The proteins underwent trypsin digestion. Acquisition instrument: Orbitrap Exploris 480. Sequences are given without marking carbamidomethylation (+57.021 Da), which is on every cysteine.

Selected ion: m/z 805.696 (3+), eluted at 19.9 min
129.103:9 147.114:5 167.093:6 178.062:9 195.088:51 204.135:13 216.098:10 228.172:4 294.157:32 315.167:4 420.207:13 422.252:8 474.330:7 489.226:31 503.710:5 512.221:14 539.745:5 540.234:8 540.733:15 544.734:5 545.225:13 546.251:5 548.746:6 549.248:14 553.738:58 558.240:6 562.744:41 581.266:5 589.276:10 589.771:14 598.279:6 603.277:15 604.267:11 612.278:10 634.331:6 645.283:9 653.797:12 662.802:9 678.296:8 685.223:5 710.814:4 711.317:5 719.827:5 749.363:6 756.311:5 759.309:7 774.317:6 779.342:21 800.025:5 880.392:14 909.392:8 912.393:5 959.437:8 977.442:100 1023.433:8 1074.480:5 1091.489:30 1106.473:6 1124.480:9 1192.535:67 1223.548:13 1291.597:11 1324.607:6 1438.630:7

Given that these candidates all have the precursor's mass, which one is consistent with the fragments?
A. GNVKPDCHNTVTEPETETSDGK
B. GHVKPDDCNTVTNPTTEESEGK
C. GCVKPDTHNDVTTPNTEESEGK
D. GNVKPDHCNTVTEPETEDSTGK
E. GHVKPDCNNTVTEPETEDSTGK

B, namely GHVKPDDCNTVTNPTTEESEGK.

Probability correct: 99%
Peak identities: 147.114 is y1 | 204.135 is y2 | 167.093 is y3++ | 420.207 is y4 | 549.248 is y5 | 678.296 is y6 | 779.342 is y7 | 880.392 is y8 | 977.442 is y9 | 489.226 is y9++ | 1091.489 is y10 | 546.251 is y10++ | 1192.535 is y11 | 1291.597 is y12 | 195.088 is b2 | 294.157 is b3 | 422.252 is b4 | 634.331 is b6 | 749.363 is b7 | 909.392 is b8 | 1023.433 is b9 | 512.221 is b9++ | 1124.480 is b10 | 562.744 is b10++ | 1223.548 is b11 | 612.278 is b11++ | 1324.607 is b12 | 662.802 is b12++ | 1438.630 is b13 | 719.827 is b13++ | 1106.473 is b20++ | 129.103 is y1-H2O | 315.167 is y3-H2O | 959.437 is y9-H2O | 503.710 is b9-NH3++ | 553.738 is b10-H2O++ | 603.277 is b11-H2O++ | 653.797 is b12-H2O++ | 710.814 is b13-H2O++ | 711.317 is b13-NH3++ | 800.025 is precursor-NH3+++ | 216.098 is internal NT | 228.172 is internal VK | 558.240 is internal PTTEE